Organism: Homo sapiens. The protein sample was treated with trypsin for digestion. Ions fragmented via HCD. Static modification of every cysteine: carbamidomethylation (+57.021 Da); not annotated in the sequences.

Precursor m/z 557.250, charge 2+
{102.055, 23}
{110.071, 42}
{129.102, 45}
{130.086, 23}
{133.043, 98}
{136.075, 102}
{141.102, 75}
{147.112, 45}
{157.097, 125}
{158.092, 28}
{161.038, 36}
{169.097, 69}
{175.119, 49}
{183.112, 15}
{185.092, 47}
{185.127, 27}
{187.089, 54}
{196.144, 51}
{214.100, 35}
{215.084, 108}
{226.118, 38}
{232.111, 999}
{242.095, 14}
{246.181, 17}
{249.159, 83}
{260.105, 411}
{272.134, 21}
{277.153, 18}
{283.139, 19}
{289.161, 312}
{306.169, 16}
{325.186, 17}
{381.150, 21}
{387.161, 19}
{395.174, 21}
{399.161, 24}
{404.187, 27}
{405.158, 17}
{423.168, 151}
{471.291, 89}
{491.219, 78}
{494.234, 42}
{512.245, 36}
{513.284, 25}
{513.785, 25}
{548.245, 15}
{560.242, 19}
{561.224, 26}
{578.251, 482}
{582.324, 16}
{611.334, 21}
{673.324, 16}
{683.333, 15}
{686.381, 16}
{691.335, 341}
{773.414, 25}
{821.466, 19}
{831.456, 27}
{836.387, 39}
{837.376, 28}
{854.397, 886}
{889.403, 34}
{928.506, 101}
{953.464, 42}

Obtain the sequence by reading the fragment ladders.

At charge 2+, a precursor m/z of 557.250 gives a neutral mass of 1112.485 Da.

In the y series, reading runs from the C-terminus and begins at water plus a proton (19.018):
y1 175.119: +156.101 = R
y 289.161: +114.042 = a mass that would fit N, or G + G
y 404.187: +115.026 = D
y 491.219: +87.032 = S
y 578.251: +87.032 = S
y 691.335: +113.084 = L/I
y 854.397: +163.062 = Y
y 953.464: +99.067 = V
Interval from the last y ion to the full peptide (MH+): 160.03 = C(+57.02)

The b ladder begins at 1.007 (a proton) and is read from the N-terminus:
b2 260.105: +259.098 = a gap consistent with C(+57.02) + V, or M + Q
b3 423.168: +163.063 = Y

Result: CVYLSSD(114.042 Da)R, incomplete where a mass is shown. Mass does not tell L from I, so L stands for either.

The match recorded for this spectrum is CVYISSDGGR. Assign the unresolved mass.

Gap 114.042 -> GG (114.043)
Calculated mass 1112.492 Da; observed 1112.485 Da.

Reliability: high
Assigned peaks:
175.119 y1
289.161 y3
404.187 y4
491.219 y5
578.251 y6
691.335 y7
854.397 y8
953.464 y9
260.105 b2
423.168 b3
158.092 y1-NH3
272.134 y3-NH3
387.161 y4-NH3
560.242 y6-H2O
561.224 y6-NH3
673.324 y7-H2O
836.387 y8-H2O
837.376 y8-NH3
242.095 b2-H2O
405.158 b3-H2O
133.043 a1
232.111 a2
395.174 a3
548.245 precursor-H2O(2+)
249.159 YI-CO internal
277.153 YI internal
136.075 imm. Y